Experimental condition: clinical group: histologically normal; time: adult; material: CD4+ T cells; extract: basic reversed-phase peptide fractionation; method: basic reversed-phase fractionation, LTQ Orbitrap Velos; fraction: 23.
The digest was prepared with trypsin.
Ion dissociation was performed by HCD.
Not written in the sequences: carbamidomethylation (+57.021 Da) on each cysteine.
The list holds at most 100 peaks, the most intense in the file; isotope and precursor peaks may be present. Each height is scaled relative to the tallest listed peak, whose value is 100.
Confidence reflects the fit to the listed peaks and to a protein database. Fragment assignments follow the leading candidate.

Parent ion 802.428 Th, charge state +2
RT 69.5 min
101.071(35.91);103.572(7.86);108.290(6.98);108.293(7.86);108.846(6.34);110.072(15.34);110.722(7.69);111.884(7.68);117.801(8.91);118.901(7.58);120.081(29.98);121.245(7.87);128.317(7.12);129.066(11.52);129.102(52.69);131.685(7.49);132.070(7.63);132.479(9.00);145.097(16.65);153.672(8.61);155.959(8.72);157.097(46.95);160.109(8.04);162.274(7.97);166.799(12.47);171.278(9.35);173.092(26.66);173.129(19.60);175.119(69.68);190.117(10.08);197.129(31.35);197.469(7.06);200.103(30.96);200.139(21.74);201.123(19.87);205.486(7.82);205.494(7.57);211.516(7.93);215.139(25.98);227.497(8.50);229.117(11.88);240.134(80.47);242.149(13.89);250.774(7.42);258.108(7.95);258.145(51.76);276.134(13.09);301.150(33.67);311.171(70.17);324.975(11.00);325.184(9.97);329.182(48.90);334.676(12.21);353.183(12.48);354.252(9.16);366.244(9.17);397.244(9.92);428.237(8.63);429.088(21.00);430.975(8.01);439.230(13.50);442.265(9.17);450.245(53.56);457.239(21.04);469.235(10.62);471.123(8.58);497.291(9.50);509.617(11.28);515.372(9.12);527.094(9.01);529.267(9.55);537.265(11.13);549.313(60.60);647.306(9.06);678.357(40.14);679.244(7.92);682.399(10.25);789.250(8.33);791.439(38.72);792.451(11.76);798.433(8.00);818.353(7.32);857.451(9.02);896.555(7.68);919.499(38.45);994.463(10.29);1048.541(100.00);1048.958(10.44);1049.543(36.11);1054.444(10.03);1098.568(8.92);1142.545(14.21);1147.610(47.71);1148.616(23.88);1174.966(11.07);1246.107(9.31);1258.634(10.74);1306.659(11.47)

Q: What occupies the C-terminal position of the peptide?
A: Arginine [R].

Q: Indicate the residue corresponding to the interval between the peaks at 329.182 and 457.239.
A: The distance between the peaks is 128.057, which fits the residue mass of glutamine (Q), 128.059.

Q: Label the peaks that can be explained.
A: [(175.119, "y1 +R"), (450.245, "y3 +FQ"), (549.313, "y4 +V"), (678.357, "y5 +E"), (791.439, "y6 +L"), (919.499, "y7 +Q"), (1048.541, "y8 +E"), (1147.610, "y9 +V"), (157.097, "b1 +[Carbamyl]-L"), (258.145, "b2 +T"), (329.182, "b3 +A"), (457.239, "b4 +Q"), (1258.634, "y10-NH3"), (240.134, "b2-H2O"), (311.171, "b3-H2O"), (439.230, "b4-H2O"), (129.102, "a1"), (145.097, "int(TA-CO)"), (173.092, "int(TA)"), (200.103, "int(AQ)"), (201.123, "int(VE-CO)"), (229.117, "int(VE)"), (242.149, "int(QL)"), (258.108, "int(EQ)"), (276.134, "int(FQ)"), (301.150, "int(TAQ)"), (101.071, "Q immonium"), (120.081, "F immonium"), (1049.543, "y8 13C"), (1148.616, "y9 13C")]

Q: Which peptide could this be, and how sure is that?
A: [Carbamyl]-LTAQVEQLEVFQR
Reliability: 99%

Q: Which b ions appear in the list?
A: b1, b2, b3 and b4.

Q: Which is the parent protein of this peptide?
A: Nuclear mitotic apparatus protein 1 (NUMA1, Q14980), residues 1533 to 1545.